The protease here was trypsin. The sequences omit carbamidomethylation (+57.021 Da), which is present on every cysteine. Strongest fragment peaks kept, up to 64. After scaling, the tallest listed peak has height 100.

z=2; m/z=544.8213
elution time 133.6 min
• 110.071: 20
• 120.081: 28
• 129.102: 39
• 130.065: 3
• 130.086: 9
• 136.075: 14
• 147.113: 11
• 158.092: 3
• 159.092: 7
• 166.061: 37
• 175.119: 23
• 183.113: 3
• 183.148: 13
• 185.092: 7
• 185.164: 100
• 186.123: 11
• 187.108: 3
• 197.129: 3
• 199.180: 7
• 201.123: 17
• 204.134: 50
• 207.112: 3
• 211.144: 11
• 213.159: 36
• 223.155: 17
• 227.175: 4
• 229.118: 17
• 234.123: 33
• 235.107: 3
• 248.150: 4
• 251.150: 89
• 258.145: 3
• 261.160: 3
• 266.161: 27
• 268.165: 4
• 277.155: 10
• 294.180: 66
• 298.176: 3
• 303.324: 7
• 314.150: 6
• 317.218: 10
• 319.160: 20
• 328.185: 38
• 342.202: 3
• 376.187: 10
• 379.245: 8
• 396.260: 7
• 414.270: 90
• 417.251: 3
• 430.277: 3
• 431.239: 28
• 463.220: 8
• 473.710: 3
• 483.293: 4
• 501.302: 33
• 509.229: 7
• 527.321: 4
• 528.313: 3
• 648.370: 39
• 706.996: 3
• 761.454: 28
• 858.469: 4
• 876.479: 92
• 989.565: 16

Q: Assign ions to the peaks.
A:
120.081: imm F
129.102: y1-H2O
130.086: y1-NH3
147.113: y1
183.148: internal PI-CO
185.092: internal SP
185.164: a2
186.123: y2-H2O
187.108: y2-NH3
201.123: internal LD-CO
204.134: y2
207.112: internal FS-CO
211.144: internal PI
213.159: b2
229.118: internal LD
235.107: internal FS
261.160: internal LF
268.165: internal PIG
298.176: internal SPI
317.218: y3
328.185: b3
342.202: internal LDL
376.187: internal DLF
396.260: y4-H2O
414.270: y4
463.220: internal DLFS
483.293: y5-H2O
501.302: y5
648.370: y6
761.454: y7
858.469: y8-H2O
876.479: y8
989.565: y9

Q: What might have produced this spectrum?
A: VLDLFSPIGK, high

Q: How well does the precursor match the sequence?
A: Calculation gives m/z 544.8211, hence an error of +0.3 ppm.